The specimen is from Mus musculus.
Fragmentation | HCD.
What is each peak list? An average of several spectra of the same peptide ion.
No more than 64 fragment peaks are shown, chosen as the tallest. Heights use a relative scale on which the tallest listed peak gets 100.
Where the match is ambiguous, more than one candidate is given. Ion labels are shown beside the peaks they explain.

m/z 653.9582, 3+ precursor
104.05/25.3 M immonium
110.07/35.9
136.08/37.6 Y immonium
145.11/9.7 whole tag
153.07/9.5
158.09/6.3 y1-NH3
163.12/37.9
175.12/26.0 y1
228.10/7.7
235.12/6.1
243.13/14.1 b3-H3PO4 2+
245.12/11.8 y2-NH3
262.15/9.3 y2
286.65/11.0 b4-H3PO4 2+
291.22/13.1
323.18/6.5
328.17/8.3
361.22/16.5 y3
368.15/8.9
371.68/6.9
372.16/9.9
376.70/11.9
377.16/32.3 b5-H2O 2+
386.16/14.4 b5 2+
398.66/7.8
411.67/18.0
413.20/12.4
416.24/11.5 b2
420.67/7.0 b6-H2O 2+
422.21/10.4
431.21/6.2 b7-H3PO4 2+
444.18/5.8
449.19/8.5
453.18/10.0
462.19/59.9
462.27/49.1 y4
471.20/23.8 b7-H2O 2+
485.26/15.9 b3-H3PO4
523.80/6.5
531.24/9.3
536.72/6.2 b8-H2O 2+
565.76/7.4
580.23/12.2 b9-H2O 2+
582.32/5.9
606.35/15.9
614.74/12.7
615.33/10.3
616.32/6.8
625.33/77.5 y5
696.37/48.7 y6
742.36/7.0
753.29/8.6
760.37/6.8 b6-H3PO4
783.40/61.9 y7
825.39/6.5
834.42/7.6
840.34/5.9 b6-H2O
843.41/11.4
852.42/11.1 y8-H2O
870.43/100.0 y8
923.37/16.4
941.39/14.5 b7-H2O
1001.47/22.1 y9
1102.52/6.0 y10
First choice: [+144.1021]-RDS[+79.9663]STSTMSSAYTVSR
Confidence in the match: 95%
Runners-up: -
Modified residues: an iTRAQ 4-plex tag on the N-terminus and phosphorylation on S3; Monoisotopic mass: 1958.8527 Da; Intensity explained: 62%; Backbone bonds with an ion: 12 of 15; Protein: Zinc finger protein GLI2 (Gli2, Q0VGT2); Residues the ladder does not order: R1-D2, S3-T5